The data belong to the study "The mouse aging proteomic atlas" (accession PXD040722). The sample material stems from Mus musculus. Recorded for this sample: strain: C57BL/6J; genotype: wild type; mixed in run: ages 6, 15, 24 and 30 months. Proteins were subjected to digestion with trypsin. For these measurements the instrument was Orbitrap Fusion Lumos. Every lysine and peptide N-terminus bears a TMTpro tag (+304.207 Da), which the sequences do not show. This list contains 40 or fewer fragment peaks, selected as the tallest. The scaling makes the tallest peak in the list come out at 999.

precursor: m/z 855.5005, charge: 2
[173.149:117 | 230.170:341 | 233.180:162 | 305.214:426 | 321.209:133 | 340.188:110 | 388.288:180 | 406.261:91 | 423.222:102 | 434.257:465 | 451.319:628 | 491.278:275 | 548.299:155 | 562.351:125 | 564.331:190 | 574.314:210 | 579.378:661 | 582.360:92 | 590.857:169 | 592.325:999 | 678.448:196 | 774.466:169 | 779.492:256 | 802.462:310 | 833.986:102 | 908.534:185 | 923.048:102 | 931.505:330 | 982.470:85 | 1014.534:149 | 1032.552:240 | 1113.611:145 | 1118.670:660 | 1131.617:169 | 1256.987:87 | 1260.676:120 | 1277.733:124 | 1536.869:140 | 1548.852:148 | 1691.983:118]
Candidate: EGTPLETVQK
Probability correct: 99%
Modifications: only the fixed ones
Formula: C63[13C]14H130N14[15N]4O24
Mass error: +0.5 ppm
Matched intensity: 74%
Cleavages seen: 8 of 9
Source protein: NADH dehydrogenase [ubiquinone] 1 beta subcomplex subunit 3 (Ndufb3, Q9CQZ6)
Position in protein: 31-40
Organism: Mus musculus
Measured neutral mass: 1708.986 Da
Specificity: one end was not made by the enzyme
Residues whose order the peaks leave open: P4-L5
Assigned peaks:
intact tag: 305.214
PLE internal: 340.188
a1: 406.261
b1: 434.257
y1: 451.319
b2: 491.278
y2-NH3: 562.351
a3: 564.331
b3-H2O: 574.314
y2: 579.378
b3: 592.325
y3: 678.448
a5: 774.466
y4: 779.492
b5: 802.462
y5: 908.534
b6: 931.505
b7-H2O: 1014.534
b7: 1032.552
b8-H2O: 1113.611
y7: 1118.670
b8: 1131.617